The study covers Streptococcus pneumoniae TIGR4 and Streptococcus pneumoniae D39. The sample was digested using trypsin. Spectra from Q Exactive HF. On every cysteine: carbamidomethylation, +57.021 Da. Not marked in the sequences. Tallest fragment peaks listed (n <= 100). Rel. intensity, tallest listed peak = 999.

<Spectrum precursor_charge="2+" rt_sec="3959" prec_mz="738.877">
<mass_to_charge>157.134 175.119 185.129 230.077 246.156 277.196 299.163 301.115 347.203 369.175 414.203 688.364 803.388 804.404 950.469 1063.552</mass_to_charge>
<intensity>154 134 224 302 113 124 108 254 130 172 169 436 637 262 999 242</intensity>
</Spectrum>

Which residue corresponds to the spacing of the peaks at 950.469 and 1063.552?
The interval measures 113.083 and matches leucine or isoleucine (L/I), residue mass 113.084.

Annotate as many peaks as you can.
157.134 (a2) | 175.119 (y1) | 185.129 (b2) | 230.077 (internal ND) | 246.156 (y2) | 301.115 (internal AND) | 347.203 (y3) | 414.203 (b4) | 688.364 (y6) | 803.388 (y7) | 950.469 (y8) | 1063.552 (y9)

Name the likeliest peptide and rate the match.
- LANDLFDNNLTAR	99%

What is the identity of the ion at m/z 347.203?
Ion y3 is the peak at m/z 347.203: the last 3 residues (TAR), charge 1+.

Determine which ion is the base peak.
The ion y8 accounts for m/z 950.469: the last 8 residues (FDNNLTAR), charge 1+.

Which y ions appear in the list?
y1, y2, y3, y6, y7, y8 and y9.

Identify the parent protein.
Nucleoid-associated bacterial family protein (SPD_0911, A0A0H2ZMU3, Streptococcus pneumoniae), residues 245 to 257.